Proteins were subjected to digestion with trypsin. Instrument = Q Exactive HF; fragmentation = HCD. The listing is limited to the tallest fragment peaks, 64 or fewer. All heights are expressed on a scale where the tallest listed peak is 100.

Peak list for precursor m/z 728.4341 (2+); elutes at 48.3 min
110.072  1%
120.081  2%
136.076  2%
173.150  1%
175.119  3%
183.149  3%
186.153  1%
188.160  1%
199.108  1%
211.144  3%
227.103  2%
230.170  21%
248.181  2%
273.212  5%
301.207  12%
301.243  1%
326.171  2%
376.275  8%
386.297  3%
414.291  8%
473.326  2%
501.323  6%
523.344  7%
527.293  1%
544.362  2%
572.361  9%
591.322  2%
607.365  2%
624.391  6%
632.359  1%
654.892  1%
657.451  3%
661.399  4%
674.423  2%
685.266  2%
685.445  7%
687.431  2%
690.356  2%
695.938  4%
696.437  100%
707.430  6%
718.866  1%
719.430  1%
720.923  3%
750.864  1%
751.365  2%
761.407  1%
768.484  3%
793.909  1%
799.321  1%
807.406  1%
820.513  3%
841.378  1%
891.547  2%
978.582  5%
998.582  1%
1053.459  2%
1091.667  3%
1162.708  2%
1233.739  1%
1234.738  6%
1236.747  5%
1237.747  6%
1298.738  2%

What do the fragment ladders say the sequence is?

Charge 2+ and m/z 728.4341 put the neutral mass of the precursor at 1454.854 Da.

y series read C-terminus first; origin at water plus a proton (19.018):
y1 376.275: +357.257 = K(+229.16)
y2 523.344: +147.069 = F
y3 624.391: +101.047 = T
Intact peptide (MH+) less the final y ion: 831.47 = a stretch of undetermined residues

Take a proton (1.007) as the start and read the b series from the N-terminus:
b1 301.207: +300.200 = A with the terminal +229.16
b2 414.291: +113.084 = L/I
b3 501.323: +87.032 = S
b4 572.361: +71.038 = A
b5 685.445: +113.084 = L/I

Given the precursor mass, the b ion at 685.445 and the y ion at 624.391 break bonds that are 147.03 apart: M(+15.99)

The peptide in the match is (tmt)-ALSALM(ox)TFK(tmt), at 1454.857 Da by calculation. Caveat: nothing in these steps tells L from I.

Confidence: very high, 99%
Peak assignments:
p-CH4SO++: 696.437
whole tag: 230.170
b1: 301.207
b4: 572.361
b2: 414.291
y1: 376.275
b5: 685.445
y2: 523.344
y4-CH4SO: 707.430
b3: 501.323
y3: 624.391
a1: 273.212
y7-CH4SO: 978.582
a2: 386.297
y5-CH4SO: 820.513
b6-CH4SO: 768.484
a5: 657.451
y8-CH4SO: 1091.667
imm(F): 120.081
y6-CH4SO: 891.547
y3-NH3: 607.365
a4: 544.362
a3: 473.326
p-H2O++: 719.430